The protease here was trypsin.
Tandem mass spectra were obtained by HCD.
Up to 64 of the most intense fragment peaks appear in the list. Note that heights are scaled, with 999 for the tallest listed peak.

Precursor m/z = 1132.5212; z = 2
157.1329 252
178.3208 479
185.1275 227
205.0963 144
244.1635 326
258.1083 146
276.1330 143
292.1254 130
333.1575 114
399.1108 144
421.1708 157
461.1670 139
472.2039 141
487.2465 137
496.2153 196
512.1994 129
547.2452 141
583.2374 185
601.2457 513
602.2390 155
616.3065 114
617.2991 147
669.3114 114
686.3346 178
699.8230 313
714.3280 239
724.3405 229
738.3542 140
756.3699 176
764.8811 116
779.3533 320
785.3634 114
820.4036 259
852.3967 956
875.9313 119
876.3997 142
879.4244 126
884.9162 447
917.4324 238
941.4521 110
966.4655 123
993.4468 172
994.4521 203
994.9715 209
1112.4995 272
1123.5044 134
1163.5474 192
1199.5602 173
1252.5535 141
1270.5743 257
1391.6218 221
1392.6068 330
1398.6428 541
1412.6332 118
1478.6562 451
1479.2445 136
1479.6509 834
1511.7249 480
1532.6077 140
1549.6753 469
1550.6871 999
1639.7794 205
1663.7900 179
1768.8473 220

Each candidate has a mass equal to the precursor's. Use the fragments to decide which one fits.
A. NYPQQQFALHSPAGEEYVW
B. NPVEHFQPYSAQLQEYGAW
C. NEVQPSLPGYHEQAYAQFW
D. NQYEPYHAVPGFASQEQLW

Best fit: B

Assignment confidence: confident
Peak identities: 205.0963 (y1); 276.1330 (y2); 333.1575 (y3); 421.1708 (internal QEY); 496.2153 (y4); 699.8230 (b12^2+); 724.3405 (b6); 738.3542 (internal PVEHFQ); 756.3699 (b13^2+); 820.4036 (b14^2+); 852.3967 (b7); 876.3997 (b15-17^2+); 884.9162 (b15^2+); 966.4655 (b16^2+); 994.4521 (y8); 994.9715 (b17^2+); 1112.4995 (b9); 1123.5044 (parent-18^2+); 1199.5602 (b10); 1252.5535 (b11-18); 1270.5743 (b11); 1398.6428 (b12); 1412.6332 (y12); 1511.7249 (b13); 1639.7794 (b14); 1768.8473 (b15)